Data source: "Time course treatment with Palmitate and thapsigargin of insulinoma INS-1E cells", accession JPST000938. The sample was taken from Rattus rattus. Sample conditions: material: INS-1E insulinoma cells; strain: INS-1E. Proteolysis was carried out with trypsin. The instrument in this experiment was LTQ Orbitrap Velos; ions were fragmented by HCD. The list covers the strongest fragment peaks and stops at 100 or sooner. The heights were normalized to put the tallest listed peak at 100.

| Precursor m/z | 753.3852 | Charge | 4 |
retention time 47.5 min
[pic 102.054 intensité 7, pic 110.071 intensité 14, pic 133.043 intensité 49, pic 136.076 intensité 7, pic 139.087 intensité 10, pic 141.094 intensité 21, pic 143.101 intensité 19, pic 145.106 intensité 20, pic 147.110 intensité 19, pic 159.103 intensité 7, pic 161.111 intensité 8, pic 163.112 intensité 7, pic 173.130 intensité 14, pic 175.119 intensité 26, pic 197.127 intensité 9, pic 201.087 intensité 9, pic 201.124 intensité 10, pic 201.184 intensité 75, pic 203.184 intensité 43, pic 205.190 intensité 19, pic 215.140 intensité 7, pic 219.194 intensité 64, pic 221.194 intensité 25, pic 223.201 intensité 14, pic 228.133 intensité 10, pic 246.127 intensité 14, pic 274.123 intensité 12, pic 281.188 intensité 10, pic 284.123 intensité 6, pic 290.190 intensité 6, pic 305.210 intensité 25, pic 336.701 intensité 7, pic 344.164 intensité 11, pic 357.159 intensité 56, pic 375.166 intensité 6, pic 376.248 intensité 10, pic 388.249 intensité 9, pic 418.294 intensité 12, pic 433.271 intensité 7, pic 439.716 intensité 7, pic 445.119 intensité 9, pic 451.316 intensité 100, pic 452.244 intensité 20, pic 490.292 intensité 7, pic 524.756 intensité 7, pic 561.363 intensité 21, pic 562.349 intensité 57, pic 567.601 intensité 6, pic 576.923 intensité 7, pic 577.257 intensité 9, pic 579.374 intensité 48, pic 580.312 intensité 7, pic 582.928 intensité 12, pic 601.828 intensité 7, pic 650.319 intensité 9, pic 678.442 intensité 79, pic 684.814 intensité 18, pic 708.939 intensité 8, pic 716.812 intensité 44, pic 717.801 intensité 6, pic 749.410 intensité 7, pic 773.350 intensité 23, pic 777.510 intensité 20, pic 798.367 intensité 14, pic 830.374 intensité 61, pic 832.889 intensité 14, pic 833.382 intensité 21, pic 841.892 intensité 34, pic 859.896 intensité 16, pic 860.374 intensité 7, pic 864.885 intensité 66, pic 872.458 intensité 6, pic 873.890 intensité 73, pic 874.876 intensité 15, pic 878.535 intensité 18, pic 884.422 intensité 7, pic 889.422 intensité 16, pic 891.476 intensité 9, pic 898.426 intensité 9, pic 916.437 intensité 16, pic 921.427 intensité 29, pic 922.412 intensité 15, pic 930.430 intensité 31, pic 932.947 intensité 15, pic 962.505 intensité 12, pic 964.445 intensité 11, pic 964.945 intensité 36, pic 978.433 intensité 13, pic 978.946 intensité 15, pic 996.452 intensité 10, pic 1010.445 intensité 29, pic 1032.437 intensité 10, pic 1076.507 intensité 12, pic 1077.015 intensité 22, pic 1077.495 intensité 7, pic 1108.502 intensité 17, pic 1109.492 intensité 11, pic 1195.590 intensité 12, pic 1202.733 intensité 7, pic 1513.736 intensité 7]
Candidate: [iTRAQ8plex]-M[Oxidation]GFC[Carbamidomethyl]TDREDINSLC[Carbamidomethyl]LTVVQK[iTRAQ8plex]
Probability: 99%
PTMs: an iTRAQ 8-plex tag on the N-terminus, oxidation on M1, carbamidomethylation on C4, carbamidomethylation on C14 and an iTRAQ 8-plex tag on K20
Molecular formula: C113[13C]14H212N34[15N]2O41S3
Precursor error: -2.2 ppm
Intensity explained: 45%
Cleavages seen: 12 of 19
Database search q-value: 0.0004
Neutral mass: 3009.512 Da
Order not fixed by the main ion series: G2-D6, R7-D9, L15-T16
Assigned peaks: 102.054 imm E, 133.043 imm C(cam), 290.190 y2^2, 305.210 tag ion, 357.159 internal C[Carbamidomethyl]LT-H2O, 375.166 internal C[Carbamidomethyl]LT, 451.316 y1, 452.244 b1, 561.363 y2-H2O, 562.349 y2-NH3, 579.374 y2, 678.442 y3, 716.812 b9^2, 773.350 b10^2, 777.510 y4, 830.374 b11^2, 864.885 b12-H2O^2, 873.890 b12^2, 921.427 b13-H2O^2, 930.430 b13^2, 1010.445 b14^2, 1032.437 b6, 1108.502 b16-H2O^2